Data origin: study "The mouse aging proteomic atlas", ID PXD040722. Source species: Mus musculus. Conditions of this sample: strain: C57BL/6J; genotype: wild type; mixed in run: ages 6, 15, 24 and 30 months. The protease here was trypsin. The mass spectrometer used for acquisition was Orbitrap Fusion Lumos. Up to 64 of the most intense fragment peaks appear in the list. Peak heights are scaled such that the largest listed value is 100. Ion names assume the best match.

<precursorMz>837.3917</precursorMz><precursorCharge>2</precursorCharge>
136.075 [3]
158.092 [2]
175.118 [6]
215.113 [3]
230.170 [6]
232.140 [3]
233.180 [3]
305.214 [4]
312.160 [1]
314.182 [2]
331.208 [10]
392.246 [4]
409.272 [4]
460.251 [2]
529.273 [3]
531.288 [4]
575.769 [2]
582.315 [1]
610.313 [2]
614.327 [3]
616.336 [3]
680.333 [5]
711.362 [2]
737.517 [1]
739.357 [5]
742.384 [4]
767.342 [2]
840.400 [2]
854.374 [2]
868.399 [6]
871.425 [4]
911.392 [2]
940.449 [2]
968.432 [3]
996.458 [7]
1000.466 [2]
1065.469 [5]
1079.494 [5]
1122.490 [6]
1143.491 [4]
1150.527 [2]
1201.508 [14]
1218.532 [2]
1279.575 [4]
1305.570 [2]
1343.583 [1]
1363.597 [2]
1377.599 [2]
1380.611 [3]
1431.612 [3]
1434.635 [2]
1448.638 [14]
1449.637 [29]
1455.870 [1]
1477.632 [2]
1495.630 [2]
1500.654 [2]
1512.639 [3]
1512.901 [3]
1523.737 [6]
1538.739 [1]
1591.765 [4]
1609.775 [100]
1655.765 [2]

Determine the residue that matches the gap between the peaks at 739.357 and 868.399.
Gap: 129.042 | Match: glutamate (E) | Residue mass: 129.043

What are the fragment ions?
y1+ +R (175.118), y2+ +G (232.140), y3+ +V (331.208), y4+ +E (460.251), y5+ +A (531.288), b1+ +[+304.2071]-S (392.246), b2+ +W[+31.9898] (610.313), b3+ +E (739.357), b4+ +E (868.399), b5+ +Q (996.458), b6+ +M[+15.9949] (1143.491), b8+ +AE (1343.583), y1-NH3+ (158.092), y2-NH3+ (215.113), y3-NH3+ (314.182), y6-CH4SO+ (614.327), y7-CH4SO+ (742.384), y8-CH4SO+ (871.425), y9-CH4SO+ (1000.466), y10-CH4SO+ (1218.532), b6-CH4SO+ (1079.494), b7-CH4SO+ (1150.527), b8-CH4SO+ (1279.575), a2+ (582.315), a3+ (711.362), a4+ (840.400), intact tag (305.214)

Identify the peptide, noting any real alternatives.
[+304.2071]-SW[+31.9898]EEQM[+15.9949]AEVGR, good, 90%